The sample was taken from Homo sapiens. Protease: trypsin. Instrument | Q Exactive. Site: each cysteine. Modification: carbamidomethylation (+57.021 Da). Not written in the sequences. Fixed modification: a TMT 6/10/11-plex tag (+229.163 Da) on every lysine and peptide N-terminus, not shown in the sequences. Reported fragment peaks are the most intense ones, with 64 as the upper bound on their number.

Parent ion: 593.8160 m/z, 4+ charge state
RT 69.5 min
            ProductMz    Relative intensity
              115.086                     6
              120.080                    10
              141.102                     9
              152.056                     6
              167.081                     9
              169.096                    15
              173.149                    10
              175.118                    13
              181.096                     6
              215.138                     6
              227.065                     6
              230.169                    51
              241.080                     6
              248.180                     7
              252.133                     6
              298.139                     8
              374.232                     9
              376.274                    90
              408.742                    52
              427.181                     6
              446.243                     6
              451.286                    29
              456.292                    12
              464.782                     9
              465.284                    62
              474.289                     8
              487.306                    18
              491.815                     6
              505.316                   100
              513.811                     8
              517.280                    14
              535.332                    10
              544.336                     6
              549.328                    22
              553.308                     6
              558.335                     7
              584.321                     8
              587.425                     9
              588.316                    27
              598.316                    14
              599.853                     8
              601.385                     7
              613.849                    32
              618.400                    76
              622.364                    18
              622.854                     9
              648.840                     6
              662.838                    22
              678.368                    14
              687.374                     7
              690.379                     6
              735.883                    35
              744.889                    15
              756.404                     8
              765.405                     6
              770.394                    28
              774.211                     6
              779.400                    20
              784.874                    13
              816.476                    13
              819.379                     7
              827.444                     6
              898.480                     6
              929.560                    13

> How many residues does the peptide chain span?
Number of residues: 14.

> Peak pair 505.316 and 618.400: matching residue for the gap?
That is a gap of 113.084, so it matches leucine or isoleucine (L/I) (residue mass 113.084).

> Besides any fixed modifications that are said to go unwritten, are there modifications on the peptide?
Yes, the peptide carries phosphorylation on S3.

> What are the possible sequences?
{"KCS(ph)LPAEEDSVLEK": "99%"}

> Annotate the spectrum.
[(141.102, "int PA-CO"), (169.096, "int PA"), (230.169, "intact tag"), (298.139, "int PAE"), (374.232, "b2++"), (376.274, "y1+"), (408.742, "b3-H3PO4++"), (427.181, "int PAEE"), (465.284, "b4-H3PO4++"), (487.306, "y2-H2O+"), (505.316, "y2+"), (513.811, "b5-H3PO4++"), (549.328, "b6-H3PO4++"), (587.425, "b1+"), (598.316, "b6++"), (613.849, "b7-H3PO4++"), (618.400, "y3+"), (662.838, "b7++"), (678.368, "b8-H3PO4++"), (735.883, "b9-H3PO4++"), (779.400, "b10-H3PO4++"), (784.874, "b9++"), (816.476, "b3-H3PO4+"), (819.379, "b10-H2O++"), (929.560, "b4-H3PO4+")]

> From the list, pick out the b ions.
b1, b2, b6, b7 and b9.